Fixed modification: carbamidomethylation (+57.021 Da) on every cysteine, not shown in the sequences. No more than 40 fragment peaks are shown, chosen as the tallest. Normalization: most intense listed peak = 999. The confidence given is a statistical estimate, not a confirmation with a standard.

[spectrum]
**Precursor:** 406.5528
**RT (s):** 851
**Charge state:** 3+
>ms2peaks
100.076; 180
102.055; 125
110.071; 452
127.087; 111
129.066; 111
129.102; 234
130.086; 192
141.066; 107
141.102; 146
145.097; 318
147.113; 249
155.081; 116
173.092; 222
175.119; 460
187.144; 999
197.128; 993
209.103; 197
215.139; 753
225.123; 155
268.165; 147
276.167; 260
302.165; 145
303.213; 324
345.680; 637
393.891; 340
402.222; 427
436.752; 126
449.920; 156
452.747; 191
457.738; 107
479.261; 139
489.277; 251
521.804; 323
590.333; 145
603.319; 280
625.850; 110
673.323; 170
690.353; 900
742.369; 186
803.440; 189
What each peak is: 175.119: y1 +R | 303.213: y2 +K | 489.277: y4 +GE | 603.319: y5 +N | 302.165: y5^2+ | 690.353: y6 +S | 345.680: y6^2+ | 803.440: y7 +L | 402.222: y7^2+ | 452.747: y8^2+ +T | 673.323: y6-17 | 479.261: y9-18^2+ | 225.123: b2-18 | 102.055: a1 | 215.139: a2 | 145.097: int AT-28 | 155.081: int AT-18 | 173.092: int AT
Best hit: ELATLSNGEKR, probability 99%
Mass error: -3.8 ppm; Intensity explained: 50%

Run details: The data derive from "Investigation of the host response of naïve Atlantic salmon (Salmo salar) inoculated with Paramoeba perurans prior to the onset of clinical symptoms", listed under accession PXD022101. Organism(s): Salmo salar. Naive Atlantic salmon were challenged with the amoeba Paramoeba perurans, the cause of amoebic gill disease, and gill and serum were sampled from unchallenged controls and at 2, 3, 4, 7, 9, 11 and 14 days post-inoculation (four fish per timepoint). Label-free proteomics compared each timepoint with naive controls to characterise the early host immune response. This deposit holds serum runs only. Sample details: material: blood serum. Protein cleavage by trypsin. Note that the data were acquired on Q Exactive with HCD fragmentation.